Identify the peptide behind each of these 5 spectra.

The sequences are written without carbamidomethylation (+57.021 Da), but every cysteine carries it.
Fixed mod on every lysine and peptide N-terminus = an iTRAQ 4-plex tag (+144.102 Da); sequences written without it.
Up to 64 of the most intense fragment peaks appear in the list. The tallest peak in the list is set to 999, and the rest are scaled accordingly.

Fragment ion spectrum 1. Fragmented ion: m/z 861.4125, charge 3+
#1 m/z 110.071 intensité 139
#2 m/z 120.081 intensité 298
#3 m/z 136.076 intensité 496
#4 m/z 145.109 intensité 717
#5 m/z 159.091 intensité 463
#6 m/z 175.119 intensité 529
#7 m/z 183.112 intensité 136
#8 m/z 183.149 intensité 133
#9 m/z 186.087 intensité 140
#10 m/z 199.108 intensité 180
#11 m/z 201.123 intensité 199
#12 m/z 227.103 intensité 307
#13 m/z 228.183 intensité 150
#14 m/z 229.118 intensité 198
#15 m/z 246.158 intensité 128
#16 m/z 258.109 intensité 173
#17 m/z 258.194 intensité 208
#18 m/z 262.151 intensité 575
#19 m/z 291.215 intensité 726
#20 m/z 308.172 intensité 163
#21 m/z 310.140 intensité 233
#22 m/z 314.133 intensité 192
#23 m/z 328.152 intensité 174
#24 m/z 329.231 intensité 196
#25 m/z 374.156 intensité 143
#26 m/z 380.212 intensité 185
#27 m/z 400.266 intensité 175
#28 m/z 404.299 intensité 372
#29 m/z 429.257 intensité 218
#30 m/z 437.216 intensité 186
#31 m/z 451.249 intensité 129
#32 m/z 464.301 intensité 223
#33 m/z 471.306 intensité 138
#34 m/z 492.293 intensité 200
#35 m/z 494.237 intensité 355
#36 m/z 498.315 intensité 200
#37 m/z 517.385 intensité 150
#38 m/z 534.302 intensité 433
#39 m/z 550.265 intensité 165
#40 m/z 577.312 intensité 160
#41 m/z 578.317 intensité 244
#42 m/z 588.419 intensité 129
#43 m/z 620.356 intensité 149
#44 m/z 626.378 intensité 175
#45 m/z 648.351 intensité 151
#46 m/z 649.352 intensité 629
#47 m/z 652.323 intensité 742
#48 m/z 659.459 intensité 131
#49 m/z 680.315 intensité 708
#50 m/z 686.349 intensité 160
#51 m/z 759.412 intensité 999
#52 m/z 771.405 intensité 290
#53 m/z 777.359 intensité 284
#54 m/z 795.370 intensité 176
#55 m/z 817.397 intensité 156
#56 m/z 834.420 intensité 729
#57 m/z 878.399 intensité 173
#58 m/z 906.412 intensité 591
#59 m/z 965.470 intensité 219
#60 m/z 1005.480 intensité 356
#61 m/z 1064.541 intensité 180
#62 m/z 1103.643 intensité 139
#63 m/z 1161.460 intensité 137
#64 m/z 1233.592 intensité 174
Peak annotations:
- 534.302: y3 +KQD
- 759.412: y5 +PQ
- 380.212: y5^2
- 308.172: b1 +Y
- 437.216: b2 +E
- 494.237: b3 +G
- 680.315: b4 +W
- 906.412: b6 +PE
- 1005.480: b7 +V
- 1233.592: b9 +VE
- 652.323: a4
- 498.315: int(PQK)
- 626.378: int(PQKQ)
- 136.076: immonium Y
- 159.091: immonium W
- 145.109: cleaved tag
Top candidate: YEGWPEVVEMEGCIPQKQD - high, 99%
PTMs: only the fixed ones | Molecular formula: C108[13C]6H172N26[15N]2O36S2 | Share of listed intensity explained: 38% | Bonds covered: 9 of 18 | Measured neutral mass: 2581.216 Da

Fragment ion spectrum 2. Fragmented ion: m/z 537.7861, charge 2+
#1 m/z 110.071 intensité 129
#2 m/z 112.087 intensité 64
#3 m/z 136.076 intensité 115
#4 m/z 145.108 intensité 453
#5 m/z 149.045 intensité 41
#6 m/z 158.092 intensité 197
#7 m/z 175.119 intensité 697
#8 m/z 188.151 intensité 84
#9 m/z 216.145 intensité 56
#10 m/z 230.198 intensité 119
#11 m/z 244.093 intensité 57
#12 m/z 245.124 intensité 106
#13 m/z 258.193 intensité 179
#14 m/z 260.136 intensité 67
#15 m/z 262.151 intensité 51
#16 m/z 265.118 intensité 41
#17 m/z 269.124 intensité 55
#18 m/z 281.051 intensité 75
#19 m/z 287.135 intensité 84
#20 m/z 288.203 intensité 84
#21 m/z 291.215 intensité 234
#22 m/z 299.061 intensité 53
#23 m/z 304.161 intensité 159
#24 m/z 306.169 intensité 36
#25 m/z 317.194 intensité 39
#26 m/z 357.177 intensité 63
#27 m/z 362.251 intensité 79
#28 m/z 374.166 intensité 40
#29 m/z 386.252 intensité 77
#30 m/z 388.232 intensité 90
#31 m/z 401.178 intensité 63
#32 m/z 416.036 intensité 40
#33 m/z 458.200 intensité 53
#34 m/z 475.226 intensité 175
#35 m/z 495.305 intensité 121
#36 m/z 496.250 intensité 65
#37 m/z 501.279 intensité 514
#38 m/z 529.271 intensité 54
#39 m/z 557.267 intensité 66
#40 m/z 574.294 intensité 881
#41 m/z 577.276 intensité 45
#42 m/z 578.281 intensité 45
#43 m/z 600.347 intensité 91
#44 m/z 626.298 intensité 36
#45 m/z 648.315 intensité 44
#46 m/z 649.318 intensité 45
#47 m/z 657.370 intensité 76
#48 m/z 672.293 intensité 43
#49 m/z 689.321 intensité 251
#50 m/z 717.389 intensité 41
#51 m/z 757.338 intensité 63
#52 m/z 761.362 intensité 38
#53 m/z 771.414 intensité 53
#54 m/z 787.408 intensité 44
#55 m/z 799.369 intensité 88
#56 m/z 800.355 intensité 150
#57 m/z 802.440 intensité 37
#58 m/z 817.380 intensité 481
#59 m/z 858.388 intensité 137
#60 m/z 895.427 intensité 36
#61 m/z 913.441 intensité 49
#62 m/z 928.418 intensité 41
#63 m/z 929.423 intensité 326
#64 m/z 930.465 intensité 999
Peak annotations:
- 175.119: y1 +R
- 304.161: y2 +E
- 475.226: y4 +GN
- 574.294: y5 +V
- 689.321: y6 +D
- 817.380: y7 +Q
- 258.193: b1 +L
- 386.252: b2 +Q
- 501.279: b3 +D
- 600.347: b4 +V
- 657.370: b5 +G
- 771.414: b6 +N
- 158.092: y1-17
- 287.135: y2-17
- 401.178: y3-17
- 458.200: y4-17
- 557.267: y5-17
- 672.293: y6-17
- 799.369: y7-18
- 800.355: y7-17
- 230.198: a1
- 529.271: p-17^2
- 244.093: int(QD)
- 112.087: immonium R-17
- 145.108: cleaved tag
Top candidate: LQDVGNER - high, 99%
PTMs: only the fixed ones | Molecular formula: C41[13C]3H75N14[15N]O16 | Share of listed intensity explained: 57% | Bonds covered: 7 of 7 | Measured neutral mass: 1073.558 Da

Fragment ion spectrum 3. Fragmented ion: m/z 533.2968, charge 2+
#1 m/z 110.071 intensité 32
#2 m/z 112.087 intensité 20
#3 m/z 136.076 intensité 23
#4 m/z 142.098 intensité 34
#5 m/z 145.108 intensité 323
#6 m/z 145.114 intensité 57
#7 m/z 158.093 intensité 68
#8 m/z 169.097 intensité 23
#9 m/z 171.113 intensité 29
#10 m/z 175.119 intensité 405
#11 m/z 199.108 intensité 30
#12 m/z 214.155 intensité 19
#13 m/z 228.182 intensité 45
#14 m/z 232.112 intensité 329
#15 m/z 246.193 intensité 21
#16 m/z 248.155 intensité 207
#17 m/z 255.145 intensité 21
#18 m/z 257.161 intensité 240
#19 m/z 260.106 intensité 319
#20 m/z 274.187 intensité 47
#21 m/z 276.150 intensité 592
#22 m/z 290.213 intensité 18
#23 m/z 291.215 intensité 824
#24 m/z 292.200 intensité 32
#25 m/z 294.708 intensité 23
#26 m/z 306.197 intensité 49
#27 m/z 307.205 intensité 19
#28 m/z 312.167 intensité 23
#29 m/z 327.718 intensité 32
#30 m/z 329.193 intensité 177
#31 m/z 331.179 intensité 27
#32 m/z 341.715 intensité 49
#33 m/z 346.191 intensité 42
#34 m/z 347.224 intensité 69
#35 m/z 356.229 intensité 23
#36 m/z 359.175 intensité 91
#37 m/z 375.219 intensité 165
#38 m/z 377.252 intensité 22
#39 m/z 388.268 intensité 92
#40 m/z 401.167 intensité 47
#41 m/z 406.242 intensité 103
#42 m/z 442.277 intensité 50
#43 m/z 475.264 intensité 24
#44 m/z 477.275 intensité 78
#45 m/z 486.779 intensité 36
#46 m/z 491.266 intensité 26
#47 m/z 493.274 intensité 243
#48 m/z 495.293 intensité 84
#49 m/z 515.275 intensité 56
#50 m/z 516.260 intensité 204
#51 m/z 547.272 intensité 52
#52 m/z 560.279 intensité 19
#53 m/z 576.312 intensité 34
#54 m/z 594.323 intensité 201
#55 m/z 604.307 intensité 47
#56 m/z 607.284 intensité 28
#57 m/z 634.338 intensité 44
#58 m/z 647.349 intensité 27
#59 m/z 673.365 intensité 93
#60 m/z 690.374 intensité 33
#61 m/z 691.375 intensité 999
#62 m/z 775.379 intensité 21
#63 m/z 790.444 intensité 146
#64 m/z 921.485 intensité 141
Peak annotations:
- 291.215: y1 +K
- 406.242: y2 +D
- 493.274: y3 +S
- 594.323: y4 +T
- 691.375: y5 +P
- 346.191: y5^2
- 790.444: y6 +V
- 276.150: b1 +M
- 375.219: b2 +V
- 775.379: b6
- 274.187: y1-17
- 475.264: y3-18
- 576.312: y4-18
- 673.365: y5-18
- 248.155: a1
- 347.224: a2
- 171.113: int(PT-28)
- 199.108: int(PT)
- 401.167: int(PTSD)
- 145.108: cleaved tag
Top candidate: MVPTSDK - high, 99%
PTMs: only the fixed ones | Molecular formula: C40[13C]6H80N10[15N]2O14S | Share of listed intensity explained: 57% | Bonds covered: 6 of 6 | Measured neutral mass: 1064.579 Da

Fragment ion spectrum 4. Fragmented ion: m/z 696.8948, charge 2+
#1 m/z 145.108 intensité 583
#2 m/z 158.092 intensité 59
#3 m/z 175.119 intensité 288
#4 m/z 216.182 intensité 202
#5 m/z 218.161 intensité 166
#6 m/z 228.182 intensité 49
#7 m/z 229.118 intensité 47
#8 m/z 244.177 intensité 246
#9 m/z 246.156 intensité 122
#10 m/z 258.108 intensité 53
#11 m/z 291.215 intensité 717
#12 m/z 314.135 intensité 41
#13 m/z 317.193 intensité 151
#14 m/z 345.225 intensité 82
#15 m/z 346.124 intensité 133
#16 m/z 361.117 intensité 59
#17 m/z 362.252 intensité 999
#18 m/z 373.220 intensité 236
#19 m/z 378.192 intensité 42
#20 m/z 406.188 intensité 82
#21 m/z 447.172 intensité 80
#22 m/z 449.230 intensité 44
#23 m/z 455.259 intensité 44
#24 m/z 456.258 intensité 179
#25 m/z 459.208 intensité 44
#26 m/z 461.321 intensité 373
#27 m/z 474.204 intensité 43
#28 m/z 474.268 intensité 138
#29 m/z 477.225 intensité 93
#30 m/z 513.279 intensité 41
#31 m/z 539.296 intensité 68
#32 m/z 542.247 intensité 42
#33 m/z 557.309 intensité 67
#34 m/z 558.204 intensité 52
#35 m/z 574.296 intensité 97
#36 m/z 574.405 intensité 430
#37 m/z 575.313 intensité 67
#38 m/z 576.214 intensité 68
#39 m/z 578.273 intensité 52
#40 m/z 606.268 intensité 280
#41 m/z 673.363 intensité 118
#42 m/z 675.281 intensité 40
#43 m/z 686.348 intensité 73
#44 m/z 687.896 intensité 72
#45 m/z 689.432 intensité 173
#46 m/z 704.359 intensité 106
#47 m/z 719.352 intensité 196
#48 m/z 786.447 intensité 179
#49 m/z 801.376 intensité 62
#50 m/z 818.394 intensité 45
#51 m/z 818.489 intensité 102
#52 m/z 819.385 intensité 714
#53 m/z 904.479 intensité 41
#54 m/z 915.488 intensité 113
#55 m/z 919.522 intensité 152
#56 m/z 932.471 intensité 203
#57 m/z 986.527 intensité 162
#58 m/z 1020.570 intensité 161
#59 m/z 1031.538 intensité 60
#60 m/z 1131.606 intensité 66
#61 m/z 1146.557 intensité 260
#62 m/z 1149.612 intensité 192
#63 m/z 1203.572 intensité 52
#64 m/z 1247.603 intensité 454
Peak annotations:
- 291.215: y1 +K
- 362.252: y2 +A
- 461.321: y3 +V
- 574.405: y4 +L
- 689.432: y5 +D
- 919.522: y7 +TE
- 1020.570: y8 +T
- 1149.612: y9 +E
- 244.177: b1 +V
- 373.220: b2 +E
- 474.268: b3 +T
- 575.313: b4 +T
- 704.359: b5 +E
- 819.385: b6 +D
- 932.471: b7 +L
- 1031.538: b8 +V
- 1131.606: y9-18
- 456.258: b3-18
- 557.309: b4-18
- 686.348: b5-18
- 801.376: b6-18
- 216.182: a1
- 904.479: a7
- 687.896: p-18^2
- 229.118: int(DL)
- 346.124: int(TED)
- 447.172: int(TTED)
- 459.208: int(TEDL)
- 145.108: cleaved tag
Top candidate: VETTEDLVAK - high, 99%
PTMs: only the fixed ones | Molecular formula: C55[13C]6H105N13[15N]2O21 | Share of listed intensity explained: 63% | Bonds covered: 9 of 9 | Measured neutral mass: 1391.775 Da

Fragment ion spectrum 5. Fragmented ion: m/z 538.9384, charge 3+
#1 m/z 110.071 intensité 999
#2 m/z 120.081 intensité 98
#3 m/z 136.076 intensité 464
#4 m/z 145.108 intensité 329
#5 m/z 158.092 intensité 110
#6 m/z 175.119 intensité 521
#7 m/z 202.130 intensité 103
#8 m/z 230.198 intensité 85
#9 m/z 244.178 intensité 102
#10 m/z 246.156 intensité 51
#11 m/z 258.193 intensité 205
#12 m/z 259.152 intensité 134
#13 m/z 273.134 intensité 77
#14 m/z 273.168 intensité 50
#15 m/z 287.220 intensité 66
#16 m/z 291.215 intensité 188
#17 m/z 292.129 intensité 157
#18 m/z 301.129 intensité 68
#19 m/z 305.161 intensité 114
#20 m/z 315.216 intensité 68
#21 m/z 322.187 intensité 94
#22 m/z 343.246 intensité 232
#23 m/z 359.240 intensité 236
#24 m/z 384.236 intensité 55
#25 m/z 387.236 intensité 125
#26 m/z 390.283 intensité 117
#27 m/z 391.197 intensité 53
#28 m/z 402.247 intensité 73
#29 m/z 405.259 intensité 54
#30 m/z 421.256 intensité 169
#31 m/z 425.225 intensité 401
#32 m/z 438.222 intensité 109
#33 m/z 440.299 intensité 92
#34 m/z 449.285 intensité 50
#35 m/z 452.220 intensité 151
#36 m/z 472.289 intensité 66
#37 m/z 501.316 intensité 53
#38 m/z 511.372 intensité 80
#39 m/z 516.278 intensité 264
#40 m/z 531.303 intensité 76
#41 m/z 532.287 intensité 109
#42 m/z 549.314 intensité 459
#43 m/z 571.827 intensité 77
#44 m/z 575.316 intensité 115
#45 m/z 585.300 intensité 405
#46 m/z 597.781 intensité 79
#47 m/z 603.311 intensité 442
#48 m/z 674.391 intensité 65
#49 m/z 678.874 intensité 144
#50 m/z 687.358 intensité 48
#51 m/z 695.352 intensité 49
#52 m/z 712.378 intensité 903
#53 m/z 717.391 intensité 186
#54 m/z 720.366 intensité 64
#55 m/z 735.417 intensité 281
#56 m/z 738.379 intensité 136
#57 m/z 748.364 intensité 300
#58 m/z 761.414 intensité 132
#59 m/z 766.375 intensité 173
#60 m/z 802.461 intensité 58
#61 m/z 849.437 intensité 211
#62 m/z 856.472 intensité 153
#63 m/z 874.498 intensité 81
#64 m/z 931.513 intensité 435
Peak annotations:
- 175.119: y1 +R
- 322.187: y2 +F
- 421.256: y3 +V
- 549.314: y4 +Q
- 712.378: y5 +Y
- 849.437: y6 +H
- 425.225: y6^2
- 258.193: b1 +L
- 387.236: b2 +E
- 516.278: b3 +E
- 603.311: b4 +S
- 766.375: b5 +Y
- 452.220: b6^2 +H
- 597.781: b8^2 +YQ
- 158.092: y1-17
- 305.161: y2-17
- 531.303: y4-18
- 532.287: y4-17
- 695.352: y5-17
- 585.300: b4-18
- 748.364: b5-18
- 230.198: a1
- 359.240: a2
- 575.316: a4
- 738.379: a5
- 273.134: int(YH-28)
- 292.129: int(YQ)
- 301.129: int(YH)
- 391.197: int(YQV)
- 110.071: immonium H
- 120.081: immonium F
- 136.076: immonium Y
- 145.108: cleaved tag
Top candidate: LEESYHYQVFR - high, 99%
PTMs: only the fixed ones | Molecular formula: C72[13C]3H107N18[15N]O21 | Share of listed intensity explained: 70% | Bonds covered: 10 of 10 | Measured neutral mass: 1613.793 Da

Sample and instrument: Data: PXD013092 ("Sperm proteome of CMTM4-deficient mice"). Species of origin: Mus musculus. Recorded for this sample: material: sperm; itraq mix: Cmtm4 knockout and wild type. The digesting enzyme was trypsin. The peptides were measured on Q Exactive.